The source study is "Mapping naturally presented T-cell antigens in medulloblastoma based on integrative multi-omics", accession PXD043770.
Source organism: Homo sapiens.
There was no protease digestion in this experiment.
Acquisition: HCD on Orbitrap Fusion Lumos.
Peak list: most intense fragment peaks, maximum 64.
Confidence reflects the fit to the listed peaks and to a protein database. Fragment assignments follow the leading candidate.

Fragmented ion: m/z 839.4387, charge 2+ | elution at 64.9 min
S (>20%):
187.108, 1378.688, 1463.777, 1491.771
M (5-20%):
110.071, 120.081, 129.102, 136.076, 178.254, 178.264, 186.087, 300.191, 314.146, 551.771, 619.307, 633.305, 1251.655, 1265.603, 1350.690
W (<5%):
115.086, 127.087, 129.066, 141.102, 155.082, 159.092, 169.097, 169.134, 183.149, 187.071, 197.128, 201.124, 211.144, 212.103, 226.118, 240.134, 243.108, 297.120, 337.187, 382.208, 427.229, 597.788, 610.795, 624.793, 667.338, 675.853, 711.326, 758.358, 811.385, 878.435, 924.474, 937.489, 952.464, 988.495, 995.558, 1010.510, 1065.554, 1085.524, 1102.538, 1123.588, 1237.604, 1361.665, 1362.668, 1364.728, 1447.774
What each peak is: 187.108 [y2 +PA]; 300.191 [y3 +L]; 1123.588 [y9]; 1251.655 [y10 +Q]; 1364.728 [y11 +L]; 186.087 [b2 +AN]; 314.146 [b3 +Q]; 427.229 [b4 +L]; 988.495 [b8]; 1102.538 [b9 +N]; 551.771 [b9^2]; 1265.603 [b10 +Y]; 633.305 [b10^2]; 1378.688 [b11 +L]; 1491.771 [b12 +L]; 169.097 [y2-H2O]; 297.120 [b3-NH3]; 624.793 [b10-NH3^2]; 1361.665 [b11-NH3]; 1237.604 [a10]; 1350.690 [a11]; 1463.777 [a12]; 183.149 [int LP-CO]; 211.144 [int LP]; 243.108 [int NQ]; 136.076 [Y immonium]; 1362.668 [b11-NH3 iso1]
Possible sequences: {"ANQLQNYRNYLLPA": "very high, 99%"}
PTMs: none
Elemental formula: C75H116N22O22
Monoisotopic mass: 1676.8635 Da
Precursor error: -0.4 ppm
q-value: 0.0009
Source protein: TP53-binding protein 1 (TP53BP1, Q12888)
Residues: 1837-1850
Observed mass: 1676.863 Da